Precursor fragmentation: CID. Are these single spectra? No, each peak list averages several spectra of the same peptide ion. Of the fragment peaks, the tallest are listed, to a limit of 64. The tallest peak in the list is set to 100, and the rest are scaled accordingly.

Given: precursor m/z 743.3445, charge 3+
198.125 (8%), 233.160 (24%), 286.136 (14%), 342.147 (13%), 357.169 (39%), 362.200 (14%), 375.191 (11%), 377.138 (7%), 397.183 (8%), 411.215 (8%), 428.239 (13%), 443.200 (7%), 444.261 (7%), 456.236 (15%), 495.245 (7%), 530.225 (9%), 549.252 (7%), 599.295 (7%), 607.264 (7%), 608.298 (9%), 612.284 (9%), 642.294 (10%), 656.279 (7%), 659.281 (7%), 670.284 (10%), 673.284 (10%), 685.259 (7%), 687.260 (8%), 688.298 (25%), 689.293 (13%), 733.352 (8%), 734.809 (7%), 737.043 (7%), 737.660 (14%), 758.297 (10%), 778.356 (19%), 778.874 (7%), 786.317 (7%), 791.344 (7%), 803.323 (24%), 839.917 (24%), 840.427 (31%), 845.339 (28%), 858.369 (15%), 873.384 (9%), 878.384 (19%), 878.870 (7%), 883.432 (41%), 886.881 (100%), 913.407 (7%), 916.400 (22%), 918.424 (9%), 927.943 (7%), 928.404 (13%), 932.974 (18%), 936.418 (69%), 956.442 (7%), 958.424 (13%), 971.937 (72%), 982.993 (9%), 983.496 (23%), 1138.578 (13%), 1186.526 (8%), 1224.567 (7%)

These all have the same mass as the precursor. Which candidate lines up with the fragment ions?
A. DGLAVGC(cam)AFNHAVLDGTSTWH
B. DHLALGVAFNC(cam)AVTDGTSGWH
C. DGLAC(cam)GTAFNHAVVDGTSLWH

Candidate A, DGLAVGC(cam)AFNHAVLDGTSTWH.

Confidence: 99%
Peak annotations: b(3) at 286.136; y(2) at 342.147; b(4) at 357.169; a(5) at 428.239; y(3) at 443.200; b(5) at 456.236; b(6)-H2O at 495.245; y(4) at 530.225; b(12)++ at 607.264; y(11)++ at 612.284; y(6)-H2O at 670.284; b(7) at 673.284; y(6) at 688.298; y(6) isotope at 689.293; parent-NH3+++ at 737.660; y(14)++ at 778.356; y(7) at 803.323; y(15)++ at 858.369; b(9)-H2O at 873.384; y(16)-NH3++ at 878.384; y(16)++ at 886.881; y(8) at 916.400; y(17)++ at 936.418; y(18)++ at 971.937